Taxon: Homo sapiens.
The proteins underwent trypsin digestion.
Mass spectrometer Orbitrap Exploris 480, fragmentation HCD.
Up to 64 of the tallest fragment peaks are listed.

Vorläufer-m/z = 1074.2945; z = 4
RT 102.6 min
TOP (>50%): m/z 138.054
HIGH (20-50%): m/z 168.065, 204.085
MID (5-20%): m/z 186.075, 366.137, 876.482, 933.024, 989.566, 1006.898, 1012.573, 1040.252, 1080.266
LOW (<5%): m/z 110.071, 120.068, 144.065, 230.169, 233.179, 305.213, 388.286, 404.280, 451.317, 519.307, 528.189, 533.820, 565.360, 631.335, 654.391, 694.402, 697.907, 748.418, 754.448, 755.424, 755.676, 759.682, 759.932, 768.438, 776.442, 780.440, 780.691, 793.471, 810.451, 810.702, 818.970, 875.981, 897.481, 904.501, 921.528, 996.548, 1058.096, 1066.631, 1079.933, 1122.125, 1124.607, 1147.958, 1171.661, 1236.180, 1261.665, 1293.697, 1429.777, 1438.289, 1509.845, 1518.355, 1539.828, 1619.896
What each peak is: 110.071 imm. H, 138.054 HexNAc fragment oxonium, 144.065 HexNAc fragment oxonium, 168.065 HexNAc-2H2O oxonium, 186.075 HexNAc-H2O oxonium, 204.085 HexNAc oxonium, 305.213 cleaved tag, 366.137 HexHexNAc oxonium, 404.280 b1, 451.317 y1, 519.307 b2, 528.189 Hex2HexNAc oxonium, 533.820 b4^2, 565.360 y2, 654.391 b6^2, 694.402 y3, 697.907 b7^2, 748.418 b14^3, 754.448 b8^2, 759.682 Y0^4, 759.932 Y0^4 isotope, 776.442 y4-NH3, 793.471 y4, 810.451 b9-NH3^2, 818.970 b9^2, 876.482 b10^2, 904.501 y5-NH3, 921.528 y5, 933.024 b11^2, 989.566 b12^2, 1012.573 Y0^3, 1058.096 b13^2, 1066.631 b4, 1080.266 Y1^3, 1122.125 b14^2, 1147.958 Y2^3, 1171.661 y7, 1236.180 b16^2, 1518.355 Y0^2, 1619.896 b9-NH3
Ranking:
- [+304.2071]-VDK[+304.2071]DLQSLEDILHQVEN[+1257.4494]K[+304.2071] picked at isotope +1 (90%)
PTMs: a TMTpro tag on the N-terminus, a TMTpro tag on K3, an N-glycan of composition HexNAc3Hex4 on N17 and a TMTpro tag on K18 | Calculated mass: 4292.1615 Da | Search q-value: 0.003 | Source protein: Fibrinogen gamma chain (FGG, P02679) | Species: Homo sapiens